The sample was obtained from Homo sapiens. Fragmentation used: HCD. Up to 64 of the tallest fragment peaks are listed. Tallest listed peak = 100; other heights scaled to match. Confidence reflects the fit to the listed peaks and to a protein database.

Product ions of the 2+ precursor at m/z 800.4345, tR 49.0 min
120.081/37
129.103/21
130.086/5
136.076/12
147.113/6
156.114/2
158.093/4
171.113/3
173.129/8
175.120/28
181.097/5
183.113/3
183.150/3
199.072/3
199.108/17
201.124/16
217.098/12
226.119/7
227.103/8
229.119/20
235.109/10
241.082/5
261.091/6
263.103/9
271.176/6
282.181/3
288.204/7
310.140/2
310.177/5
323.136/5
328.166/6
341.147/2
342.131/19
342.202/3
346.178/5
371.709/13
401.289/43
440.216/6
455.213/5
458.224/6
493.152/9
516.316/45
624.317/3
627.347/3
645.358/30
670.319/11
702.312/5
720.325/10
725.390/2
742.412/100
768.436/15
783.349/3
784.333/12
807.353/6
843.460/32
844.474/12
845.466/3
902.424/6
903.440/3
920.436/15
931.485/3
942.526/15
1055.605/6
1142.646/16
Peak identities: 175.120 y1, 288.204 y2, 401.289 y3, 516.316 y4, 645.358 y5, 742.412 y6, 843.460 y7, 942.526 y8, 1055.605 y9, 1142.646 y10, 458.224 b4, 158.093 y1-17, 271.176 y2-17, 627.347 y5-18, 725.390 y6-17, 341.147 b3-18, 342.131 b3-17, 440.216 b4-18, 171.113 internal TP-28, 173.129 internal SI-28, 181.097 internal TP-18, 183.113 internal SI-18, 199.108 internal TP, 201.124 internal SI, 227.103 internal PE, 229.119 internal DI, 342.202 internal DIL, 455.213 internal PEDI
Candidates:
1) DDKVSIVTPEDILR	high
Mods: none; Molecular formula: C69H118N18O25; Monoisotopic mass: 1598.8516 Da; Mass error: +1.8 ppm; Explained intensity: 61%; Bonds covered: 10 of 13; Protein: Ubiquitin carboxyl-terminal hydrolase 14 (USP14, P54578); Residues: 452-465; Species: Homo sapiens; Residues whose order the peaks leave open: D1-V4